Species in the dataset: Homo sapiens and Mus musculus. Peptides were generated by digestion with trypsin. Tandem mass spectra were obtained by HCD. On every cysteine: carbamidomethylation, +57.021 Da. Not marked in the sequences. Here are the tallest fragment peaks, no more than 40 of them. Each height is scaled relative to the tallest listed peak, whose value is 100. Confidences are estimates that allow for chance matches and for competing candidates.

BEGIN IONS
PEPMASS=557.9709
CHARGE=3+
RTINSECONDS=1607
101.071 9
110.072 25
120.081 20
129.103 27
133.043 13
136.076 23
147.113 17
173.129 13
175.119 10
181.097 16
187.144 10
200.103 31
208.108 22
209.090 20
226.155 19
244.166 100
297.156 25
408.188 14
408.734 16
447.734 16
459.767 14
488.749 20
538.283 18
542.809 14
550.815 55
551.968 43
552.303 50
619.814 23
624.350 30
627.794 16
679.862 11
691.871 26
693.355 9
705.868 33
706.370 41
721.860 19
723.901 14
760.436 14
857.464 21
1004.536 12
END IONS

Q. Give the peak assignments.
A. 147.113 -> y1 +K; 244.166 -> y2 +P; 760.436 -> y7; 550.815 -> y10 2+ +PSR; 624.350 -> y11 2+ +F; 723.901 -> y13 2+ +AQ; 297.156 -> b3 +QPA; 129.103 -> y1-H2O; 226.155 -> y2-H2O; 679.862 -> y12-NH3 2+; 208.108 -> b2-H2O; 209.090 -> b2-NH3; 408.188 -> b4-NH3; 447.734 -> b8-H2O 2+; 705.868 -> b13-H2O 2+; 101.071 -> a1; 551.968 -> p-H2O 3+; 200.103 -> int. AQ; 120.081 -> immonium F; 552.303 -> p-H2O 3+ isotope; 706.370 -> b13-H2O 2+ isotope

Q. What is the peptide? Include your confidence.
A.
- QPAQFPSRPPPPQPK [high]

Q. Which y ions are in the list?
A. y1, y2, y7, y10, y11 and y13.

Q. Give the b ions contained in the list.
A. b3.

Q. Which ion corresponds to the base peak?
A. The annotation at m/z 244.166 is y2, which stands for the last 2 residues (PK), charge 1+.